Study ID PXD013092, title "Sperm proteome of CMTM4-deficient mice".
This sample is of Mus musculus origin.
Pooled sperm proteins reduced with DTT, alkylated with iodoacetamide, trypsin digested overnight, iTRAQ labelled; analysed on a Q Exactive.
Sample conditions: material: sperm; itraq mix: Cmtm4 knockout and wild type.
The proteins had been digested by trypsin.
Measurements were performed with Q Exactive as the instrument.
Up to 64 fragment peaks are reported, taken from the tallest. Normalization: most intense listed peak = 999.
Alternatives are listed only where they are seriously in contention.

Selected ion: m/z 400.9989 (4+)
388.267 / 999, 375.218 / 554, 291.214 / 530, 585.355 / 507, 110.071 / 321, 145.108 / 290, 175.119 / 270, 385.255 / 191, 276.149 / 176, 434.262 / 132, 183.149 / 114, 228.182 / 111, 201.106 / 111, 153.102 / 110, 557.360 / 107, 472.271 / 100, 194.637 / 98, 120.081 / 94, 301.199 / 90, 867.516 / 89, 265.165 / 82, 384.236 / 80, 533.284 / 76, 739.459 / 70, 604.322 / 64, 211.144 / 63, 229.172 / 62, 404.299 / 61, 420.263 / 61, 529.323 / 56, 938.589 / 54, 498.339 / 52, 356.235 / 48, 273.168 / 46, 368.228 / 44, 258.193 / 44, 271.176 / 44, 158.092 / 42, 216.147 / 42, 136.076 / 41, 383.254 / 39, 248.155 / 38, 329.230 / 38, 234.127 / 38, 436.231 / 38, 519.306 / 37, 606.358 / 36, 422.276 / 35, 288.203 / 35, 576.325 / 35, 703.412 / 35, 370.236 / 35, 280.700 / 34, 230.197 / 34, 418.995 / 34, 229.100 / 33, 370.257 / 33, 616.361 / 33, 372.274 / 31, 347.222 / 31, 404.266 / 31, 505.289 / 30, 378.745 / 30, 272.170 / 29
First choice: (itraq4)-LRDPLQVHLPLR (very high)
Modifications: an iTRAQ 4-plex tag on the N-terminus; Precursor error: -1.9 ppm; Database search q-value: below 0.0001; Protein: Calcium uniporter protein, mitochondrial (Mcu, Q3UMR5); Position in protein: 333-344; Organism: Mus musculus
Fragment assignments:
imm. H 110.071
cleaved tag 145.108
y(1)-NH3+ 158.092
y(1)+ 175.119
a(1)+ 230.197
b(1)+ 258.193
b(3)++ 265.165
y(2)-NH3+ 271.176
y(2)+ 288.203
y(3)-NH3+ 368.228
b(5)++ 370.236
y(3)+ 385.255
b(6)++ 434.262
y(4)+ 498.339
b(3)+ 529.323
b(5)+ 739.459
b(6)+ 867.516